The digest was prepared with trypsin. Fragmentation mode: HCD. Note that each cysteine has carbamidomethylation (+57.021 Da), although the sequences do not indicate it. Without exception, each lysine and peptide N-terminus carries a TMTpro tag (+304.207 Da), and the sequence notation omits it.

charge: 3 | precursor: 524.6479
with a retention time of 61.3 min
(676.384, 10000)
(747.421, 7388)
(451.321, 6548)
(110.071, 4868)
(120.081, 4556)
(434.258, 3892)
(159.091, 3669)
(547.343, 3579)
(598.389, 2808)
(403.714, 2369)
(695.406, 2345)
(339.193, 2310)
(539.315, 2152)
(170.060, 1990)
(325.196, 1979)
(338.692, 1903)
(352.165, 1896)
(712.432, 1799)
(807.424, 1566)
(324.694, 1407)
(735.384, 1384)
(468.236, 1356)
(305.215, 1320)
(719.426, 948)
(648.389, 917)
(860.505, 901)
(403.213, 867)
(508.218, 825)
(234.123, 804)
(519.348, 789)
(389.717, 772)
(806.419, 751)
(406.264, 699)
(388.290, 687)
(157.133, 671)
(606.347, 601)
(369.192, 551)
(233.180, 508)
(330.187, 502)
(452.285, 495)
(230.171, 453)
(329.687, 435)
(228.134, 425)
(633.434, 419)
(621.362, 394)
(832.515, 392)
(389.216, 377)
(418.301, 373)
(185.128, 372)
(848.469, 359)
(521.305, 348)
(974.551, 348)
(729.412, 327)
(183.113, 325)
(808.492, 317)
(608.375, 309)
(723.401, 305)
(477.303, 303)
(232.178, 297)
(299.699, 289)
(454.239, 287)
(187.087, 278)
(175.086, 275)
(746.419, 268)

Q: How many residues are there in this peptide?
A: Its length is 8 residues.

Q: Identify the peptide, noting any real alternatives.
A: EIEALNFK
Reliability: 0.99

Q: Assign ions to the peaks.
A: [(120.081, "F immonium"), (157.133, "internal AL-CO"), (185.128, "internal AL"), (228.134, "internal LN"), (299.699, "y2++"), (305.215, "intact tag"), (406.264, "a1"), (434.258, "b1"), (451.321, "y1"), (519.348, "a2"), (547.343, "b2"), (598.389, "y2"), (648.389, "a3"), (676.384, "b3"), (695.406, "y3-NH3"), (712.432, "y3"), (719.426, "a4"), (729.412, "b4-H2O"), (747.421, "b4"), (808.492, "y4-NH3"), (832.515, "a5"), (860.505, "b5"), (974.551, "b6")]

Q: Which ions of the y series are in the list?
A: y1, y2 and y3.